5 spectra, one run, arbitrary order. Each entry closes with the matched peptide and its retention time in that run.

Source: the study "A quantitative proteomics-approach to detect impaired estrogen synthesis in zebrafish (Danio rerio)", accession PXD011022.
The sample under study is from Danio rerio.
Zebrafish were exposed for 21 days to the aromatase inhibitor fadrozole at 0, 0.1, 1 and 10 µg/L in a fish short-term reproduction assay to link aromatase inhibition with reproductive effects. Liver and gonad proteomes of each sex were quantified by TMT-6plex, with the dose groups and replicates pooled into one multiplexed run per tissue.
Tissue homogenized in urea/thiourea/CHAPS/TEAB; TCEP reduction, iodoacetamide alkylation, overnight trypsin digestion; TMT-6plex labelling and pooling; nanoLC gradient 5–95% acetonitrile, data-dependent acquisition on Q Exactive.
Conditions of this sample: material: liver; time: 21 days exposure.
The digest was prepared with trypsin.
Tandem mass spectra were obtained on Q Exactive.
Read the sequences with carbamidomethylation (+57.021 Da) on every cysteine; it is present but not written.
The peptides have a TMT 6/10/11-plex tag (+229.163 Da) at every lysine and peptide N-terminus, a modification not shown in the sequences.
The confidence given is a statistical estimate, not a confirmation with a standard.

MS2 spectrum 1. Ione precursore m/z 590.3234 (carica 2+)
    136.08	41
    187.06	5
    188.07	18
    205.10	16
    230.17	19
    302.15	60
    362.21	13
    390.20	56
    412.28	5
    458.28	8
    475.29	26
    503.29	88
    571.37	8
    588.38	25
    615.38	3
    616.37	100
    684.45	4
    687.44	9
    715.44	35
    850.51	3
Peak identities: imm. Y (136.08) | y1 (205.10) | whole tag (230.17) | y2 (302.15) | a1 (362.21) | b1 (390.20) | a2 (475.29) | b2 (503.29) | a3 (588.38) | b3 (616.37) | a4 (687.44) | b4 (715.44)
ID: CLIVYPW
ID confidence: 0.99
Elution time: 107.0 minutes

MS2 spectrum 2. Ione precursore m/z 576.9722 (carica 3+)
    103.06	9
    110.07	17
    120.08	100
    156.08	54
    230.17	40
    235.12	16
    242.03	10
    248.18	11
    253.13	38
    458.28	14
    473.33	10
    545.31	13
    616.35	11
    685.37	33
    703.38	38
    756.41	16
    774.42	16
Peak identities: imm. H (110.07) | imm. F (120.08) | y1 (156.08) | whole tag (230.17) | y2-H2O (235.12) | y2 (253.13) | b2 (458.28) | b3 (545.31) | b4 (616.35) | b5-H2O (685.37) | b5 (703.38) | b6-H2O (756.41) | b6 (774.42)
ID: LDSASAFQGAVISPH
ID confidence: 0.99
Elution time: 45.6 minutes

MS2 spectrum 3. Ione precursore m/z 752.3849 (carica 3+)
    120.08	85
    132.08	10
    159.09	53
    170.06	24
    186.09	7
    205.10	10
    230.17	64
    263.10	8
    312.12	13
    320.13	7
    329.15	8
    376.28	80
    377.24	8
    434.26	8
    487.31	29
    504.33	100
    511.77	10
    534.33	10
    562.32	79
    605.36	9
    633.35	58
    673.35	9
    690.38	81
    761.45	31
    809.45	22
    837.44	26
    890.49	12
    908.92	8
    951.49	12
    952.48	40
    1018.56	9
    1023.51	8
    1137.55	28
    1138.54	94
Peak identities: imm. F (120.08) | imm. W (159.09) | GQ internal (186.09) | GF internal (205.10) | whole tag (230.17) | FN(deam) internal (263.10) | GFN(deam) internal (320.13) | QEA internal (329.15) | y1 (376.28) | b1 (377.24) | b2 (434.26) | y2-NH3 (487.31) | y2 (504.33) | a3 (534.33) | b3 (562.32) | a4 (605.36) | b4 (633.35) | b5-NH3 (673.35) | b5 (690.38) | y4 (761.45) | a6 (809.45) | b6 (837.44) | y5 (890.49) | b7 (952.48) | y6 (1018.56) | b8 (1023.51) | b9 (1138.54)
ID: FGQAGFN(deam)ADVQEAWQK
ID confidence: 0.95
Elution time: 78.0 minutes

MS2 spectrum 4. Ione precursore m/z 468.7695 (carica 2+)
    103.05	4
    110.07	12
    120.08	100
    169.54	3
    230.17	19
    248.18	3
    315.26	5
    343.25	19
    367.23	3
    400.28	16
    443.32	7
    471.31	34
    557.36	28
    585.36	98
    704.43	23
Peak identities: imm. F (120.08) | whole tag (230.17) | a1 (315.26) | b1 (343.25) | b2 (400.28) | a3 (443.32) | b3 (471.31) | a4 (557.36) | b4 (585.36)
ID: IGANFVS
ID confidence: 0.90
Elution time: 38.8 minutes

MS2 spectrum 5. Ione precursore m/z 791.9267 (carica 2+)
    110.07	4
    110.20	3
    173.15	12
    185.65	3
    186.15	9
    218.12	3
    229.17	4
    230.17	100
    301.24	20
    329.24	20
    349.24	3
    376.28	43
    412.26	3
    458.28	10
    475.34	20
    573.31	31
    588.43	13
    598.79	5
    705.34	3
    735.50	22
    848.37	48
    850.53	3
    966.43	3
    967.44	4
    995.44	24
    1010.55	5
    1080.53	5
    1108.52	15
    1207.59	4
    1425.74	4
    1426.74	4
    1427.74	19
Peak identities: whole tag (230.17) | a1 (301.24) | b1 (329.24) | y1 (376.28) | b2 (458.28) | y2 (475.34) | b3 (573.31) | y3 (588.43) | y4 (735.50) | b5 (848.37) | y5 (850.53) | a6 (967.44) | b6 (995.44) | y6 (1010.55) | a7 (1080.53) | b7 (1108.52) | b8 (1207.59)
ID: VEDCDFLVK
ID confidence: 0.99
Elution time: 51.2 minutes